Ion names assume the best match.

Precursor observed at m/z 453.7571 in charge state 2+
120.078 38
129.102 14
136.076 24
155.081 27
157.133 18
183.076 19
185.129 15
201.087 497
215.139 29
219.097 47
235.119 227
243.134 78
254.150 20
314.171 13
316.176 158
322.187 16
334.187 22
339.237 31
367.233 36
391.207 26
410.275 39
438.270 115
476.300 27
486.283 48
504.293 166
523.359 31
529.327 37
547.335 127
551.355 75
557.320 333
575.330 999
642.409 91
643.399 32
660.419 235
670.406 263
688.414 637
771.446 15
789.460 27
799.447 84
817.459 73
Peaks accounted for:
219.097 y2 +EA
235.119 b2 +HP
334.187 b3 +V
391.207 b4 +G
504.293 b5 +L
575.330 b6 +A
688.414 b7 +L
817.459 b8 +E
201.087 y2-H2O
314.171 y3-H2O
316.176 b3-H2O
486.283 b5-H2O
557.320 b6-H2O
670.406 b7-H2O
799.447 b8-H2O
476.300 a5
547.335 a6
660.419 a7
789.460 a8
157.133 internal-LA-CO
185.129 internal-LA
215.139 internal-LE-CO
243.134 internal-LE
254.150 internal-PVG
367.233 internal-PVGL
438.270 internal-PVGLA
551.355 internal-PVGLAL
Shortlist:
1. HPVGLALEA (very high, 99%)
Mods: none
Chemical formula: C41H67N11O12
Error: +2.8 ppm
Bond coverage: 7 of 8
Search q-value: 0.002
Species: Homo sapiens
Residues whose order the peaks leave open: H1-P2

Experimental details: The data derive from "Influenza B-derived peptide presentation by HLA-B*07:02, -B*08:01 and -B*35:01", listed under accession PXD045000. The sample analysed here came from Homo sapiens. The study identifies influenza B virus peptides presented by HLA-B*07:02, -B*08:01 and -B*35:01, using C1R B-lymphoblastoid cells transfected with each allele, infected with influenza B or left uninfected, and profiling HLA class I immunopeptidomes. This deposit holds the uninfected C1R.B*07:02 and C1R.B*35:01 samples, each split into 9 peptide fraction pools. The peptides were analyzed without enzymatic digestion. Tandem mass spectra were obtained on Q Exactive.